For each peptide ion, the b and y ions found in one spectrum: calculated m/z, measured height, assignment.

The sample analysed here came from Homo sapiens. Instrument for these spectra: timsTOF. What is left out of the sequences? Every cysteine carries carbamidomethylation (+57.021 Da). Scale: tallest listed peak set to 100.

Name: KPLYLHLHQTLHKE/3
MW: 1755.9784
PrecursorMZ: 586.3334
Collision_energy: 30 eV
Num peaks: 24
276.16 26 y2+
339.24 26 b3+
376.73 49 b6++
378.21 34 y6++
413.21 19 y3+
446.74 40 y7++
501.80 30 b8++
502.30 18 b4+
526.30 19 y4+
565.83 19 b9++
571.81 29 y9++
616.35 39 b10++
627.35 16 y5+
628.35 36 y10++
709.88 64 y11++
741.42 100 b12++
752.45 49 b6+
755.40 40 y6+
766.42 24 y12++
814.95 35 y13++
892.46 14 y7+
1005.55 28 y8+
1142.61 15 y9+
1255.69 12 y10+

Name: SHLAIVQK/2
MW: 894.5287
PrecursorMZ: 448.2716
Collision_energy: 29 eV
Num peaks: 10
225.10 58 b2+
275.17 67 y2+
338.18 42 b3+
409.22 49 b4+
487.32 52 y4+
522.30 50 b5+
558.36 100 y5+
621.37 46 b6+
671.45 57 y6+
749.43 37 b7+

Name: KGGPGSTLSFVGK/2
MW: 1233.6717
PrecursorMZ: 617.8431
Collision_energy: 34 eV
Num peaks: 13
204.13 100 y2+
303.20 70 y3+
484.25 66 b6+
537.30 21 y5+
650.39 90 y6+
698.38 57 b8+
785.42 72 b9+
932.48 71 b10+
992.54 55 y10+
1031.55 54 b11+
1049.56 45 y11+
1088.57 30 b12+
1106.58 41 y12+

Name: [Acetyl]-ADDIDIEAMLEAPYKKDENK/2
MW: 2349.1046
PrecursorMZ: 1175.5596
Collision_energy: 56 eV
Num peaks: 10
344.11 100 b3+
457.19 94 b4+
505.23 45 y4+
572.22 37 b5+
685.30 71 b6+
885.38 69 b8+
1016.42 61 b9+
1021.53 58 y8+
1129.51 31 b10+
1221.61 54 y10+

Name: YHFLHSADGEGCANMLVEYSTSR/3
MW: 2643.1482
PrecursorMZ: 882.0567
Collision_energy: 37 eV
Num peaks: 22
448.20 70 b3+
450.23 49 y4+
543.27 74 y9++
579.25 66 b10++
607.76 45 b11++
613.29 37 y5+
687.78 98 b12++
698.34 38 b5+
723.30 100 b13++
742.34 89 y6+
744.33 20 y13++
780.32 53 b14++
841.41 52 y7+
845.84 43 b15++
902.38 55 b16++
951.92 67 b17++
954.49 49 y8+
971.44 48 b8+
1098.99 95 y20++
1157.50 56 b10+
1199.57 52 y10+
1559.63 67 b14+

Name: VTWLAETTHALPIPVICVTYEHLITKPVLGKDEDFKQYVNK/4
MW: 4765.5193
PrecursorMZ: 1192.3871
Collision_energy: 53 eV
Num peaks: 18
387.20 50 b3+
523.29 38 y4+
571.32 10 b5+
612.32 100 b11++
651.35 39 y5+
660.85 19 b12++
700.37 47 b6+
815.45 55 b15++
890.47 62 y15++
902.46 48 b8+
1039.52 97 b9+
1061.58 96 y18++
1118.12 38 y19++
1223.64 47 b11+
1320.69 41 b12+
1379.74 50 b24++
1383.23 47 y23++
1433.78 15 b13+

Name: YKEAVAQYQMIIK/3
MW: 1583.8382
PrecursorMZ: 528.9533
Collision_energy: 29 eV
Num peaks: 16
292.17 44 b2+
373.28 31 y3+
421.21 24 b3+
492.25 45 b4+
504.32 25 y4+
541.27 32 b9++
591.31 41 b5+
606.79 76 b10++
632.38 27 y5+
662.35 34 b6+
663.33 23 b11++
711.39 100 y12++
719.87 47 b12++
790.41 6 b7+
795.44 26 y6+
953.47 12 b8+

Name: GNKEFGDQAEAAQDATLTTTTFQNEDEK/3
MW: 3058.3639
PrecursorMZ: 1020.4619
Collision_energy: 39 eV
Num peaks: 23
576.28 24 b5+
634.27 25 y5+
713.84 33 y12++
731.32 100 b14++
762.33 73 y6+
764.36 43 y13++
766.83 42 b15++
817.36 53 b16++
873.90 67 b17++
909.39 8 y7+
947.42 14 b9+
974.95 62 b19++
992.46 69 y18++
1010.44 50 y8+
1076.00 68 b21++
1076.46 27 b10+
1111.49 61 y9+
1147.50 19 b11+
1212.54 71 y10+
1213.56 45 b23++
1313.59 38 y11+
1392.62 51 b26++
1633.71 20 b16+

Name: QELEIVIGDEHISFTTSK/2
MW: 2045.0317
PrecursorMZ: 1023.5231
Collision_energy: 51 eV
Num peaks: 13
258.11 75 b2+
371.19 69 b3+
436.24 51 y4+
500.24 83 b4+
613.32 46 b5+
670.34 47 y6+
712.39 56 b6+
825.47 100 b7+
920.48 42 y8+
1049.53 72 y9+
1164.55 27 y10+
1221.57 19 y11+
1433.73 57 y13+

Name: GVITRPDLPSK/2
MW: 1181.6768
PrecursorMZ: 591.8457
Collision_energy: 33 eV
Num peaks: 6
331.20 44 y3+
656.36 44 y6+
739.41 100 b7+
812.46 29 y7+
852.49 63 b8+
1036.58 19 b10+